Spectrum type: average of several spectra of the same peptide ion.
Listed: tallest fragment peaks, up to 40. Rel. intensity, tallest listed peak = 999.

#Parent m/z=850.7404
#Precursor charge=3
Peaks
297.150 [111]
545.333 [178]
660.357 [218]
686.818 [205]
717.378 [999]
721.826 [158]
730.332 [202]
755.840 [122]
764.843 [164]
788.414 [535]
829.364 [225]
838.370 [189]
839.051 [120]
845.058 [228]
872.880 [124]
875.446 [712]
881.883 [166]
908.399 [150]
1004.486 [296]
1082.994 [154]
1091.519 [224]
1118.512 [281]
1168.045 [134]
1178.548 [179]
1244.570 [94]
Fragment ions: b3-H2O = 297.150; y5 = 545.333; y6 = 660.357; b13^2 = 686.818; y7 = 717.378; b14-NH3^2 = 721.826; b14^2 = 730.332; b15-H2O^2 = 764.843; y8 = 788.414; b16-H2O^2 = 829.364; b16^2 = 838.370; prec-NH3^3 = 845.058; b17-H2O^2 = 872.880; y9 = 875.446; b17^2 = 881.883; b18-H2O^2 = 908.399; y10 = 1004.486; y21^2 = 1082.994; y11 = 1091.519; y22^2 = 1118.512; y23^2 = 1168.045; y12 = 1178.548; b12 = 1244.570
Candidate: NTVASIFHTSDAQSSESAGDTVVAR (confident, 99%)
PTMs: none | Calculated mass: 2549.1994 Da | Share of listed intensity explained: 96%

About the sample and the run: Origin (species): Zea mays. The fragments were produced by CID.